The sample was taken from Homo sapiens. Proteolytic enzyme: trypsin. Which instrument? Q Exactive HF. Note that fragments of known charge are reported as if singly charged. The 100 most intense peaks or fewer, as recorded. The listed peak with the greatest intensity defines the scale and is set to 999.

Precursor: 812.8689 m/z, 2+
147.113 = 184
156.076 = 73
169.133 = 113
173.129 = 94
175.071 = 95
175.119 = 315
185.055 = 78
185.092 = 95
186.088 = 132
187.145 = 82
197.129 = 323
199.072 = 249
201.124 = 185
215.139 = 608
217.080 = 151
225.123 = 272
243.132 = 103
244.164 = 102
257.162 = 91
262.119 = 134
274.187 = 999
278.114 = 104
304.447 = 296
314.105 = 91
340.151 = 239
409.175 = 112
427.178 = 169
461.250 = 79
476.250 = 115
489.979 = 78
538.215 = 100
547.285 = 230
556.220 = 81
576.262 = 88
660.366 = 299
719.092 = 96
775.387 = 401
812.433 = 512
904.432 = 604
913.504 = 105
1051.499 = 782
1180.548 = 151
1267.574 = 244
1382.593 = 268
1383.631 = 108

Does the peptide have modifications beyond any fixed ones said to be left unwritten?
No modification to report.

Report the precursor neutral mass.
1623.723 Da, where the mass equals 2 times (m/z − 1.00728).

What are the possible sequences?
1. ELDSEFEDLASDVR - 99%

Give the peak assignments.
175.12 -> y1, 199.07 -> int SE-18, 215.14 -> a2, 217.08 -> int SE, 225.12 -> b2-18, 243.13 -> b2, 257.16 -> y2-17, 274.19 -> y2, 340.15 -> b3-18, 427.18 -> b4-18, 476.25 -> y4, 547.29 -> y5, 556.22 -> b5-18, 660.37 -> y6, 775.39 -> y7, 904.43 -> y8, 1051.50 -> y9, 1180.55 -> y10, 1267.57 -> y11, 1382.59 -> y12

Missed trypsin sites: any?
Missed sites: 0.

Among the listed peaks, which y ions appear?
y1, y2, y4, y5, y6, y7, y8, y9, y10, y11 and y12.

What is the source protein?
PDZ domain-containing protein 8 (PDZD8, Q8NEN9), residues 493 to 506.